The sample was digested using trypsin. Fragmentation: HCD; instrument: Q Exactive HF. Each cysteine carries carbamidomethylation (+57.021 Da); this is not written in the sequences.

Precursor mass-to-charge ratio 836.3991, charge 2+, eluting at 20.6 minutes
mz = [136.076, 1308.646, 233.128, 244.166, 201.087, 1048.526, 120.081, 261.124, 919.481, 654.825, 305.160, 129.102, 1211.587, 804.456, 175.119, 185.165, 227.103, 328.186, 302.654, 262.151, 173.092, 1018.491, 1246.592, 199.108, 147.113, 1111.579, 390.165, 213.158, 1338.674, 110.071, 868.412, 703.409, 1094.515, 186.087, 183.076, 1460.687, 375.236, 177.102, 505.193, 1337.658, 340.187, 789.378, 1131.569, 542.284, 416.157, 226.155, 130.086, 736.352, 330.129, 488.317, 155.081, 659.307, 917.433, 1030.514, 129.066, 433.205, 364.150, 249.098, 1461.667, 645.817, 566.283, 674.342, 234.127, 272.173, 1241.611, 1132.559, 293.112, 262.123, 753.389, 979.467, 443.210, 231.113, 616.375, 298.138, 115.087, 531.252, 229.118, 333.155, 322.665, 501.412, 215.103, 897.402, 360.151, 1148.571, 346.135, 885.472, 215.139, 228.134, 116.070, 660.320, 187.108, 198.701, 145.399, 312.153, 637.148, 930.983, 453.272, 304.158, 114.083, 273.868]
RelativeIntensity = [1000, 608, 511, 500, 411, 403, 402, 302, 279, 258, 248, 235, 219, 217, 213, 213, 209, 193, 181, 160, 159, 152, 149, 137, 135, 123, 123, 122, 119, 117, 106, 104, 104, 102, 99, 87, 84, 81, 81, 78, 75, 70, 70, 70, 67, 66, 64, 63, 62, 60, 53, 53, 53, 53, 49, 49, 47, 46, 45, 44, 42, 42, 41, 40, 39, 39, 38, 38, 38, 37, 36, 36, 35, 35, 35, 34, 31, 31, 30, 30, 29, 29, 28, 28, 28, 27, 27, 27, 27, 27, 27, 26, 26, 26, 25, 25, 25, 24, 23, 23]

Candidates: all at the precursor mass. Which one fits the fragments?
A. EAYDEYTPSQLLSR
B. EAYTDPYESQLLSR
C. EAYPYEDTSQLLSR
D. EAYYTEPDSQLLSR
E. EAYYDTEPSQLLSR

C, which is EAYPYEDTSQLLSR. Compare the matched b and y ions: 11 for A, 11 for B, 15 for C, 11 for D and 11 for E.

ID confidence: secure, 99%
Peak labels:
Y immonium	136.076
a2	173.092
y1	175.119
b2-H2O	183.076
b2	201.087
y2	262.151
b3	364.150
y3	375.236
PYE internal	390.165
y4	488.317
PYED internal	505.193
y5	616.375
y11-H2O++	645.817
y11++	654.825
y6	703.409
y12++	736.352
y7	804.456
y8	919.481
y9-H2O	1030.514
y9	1048.526
y10	1211.587
y11	1308.646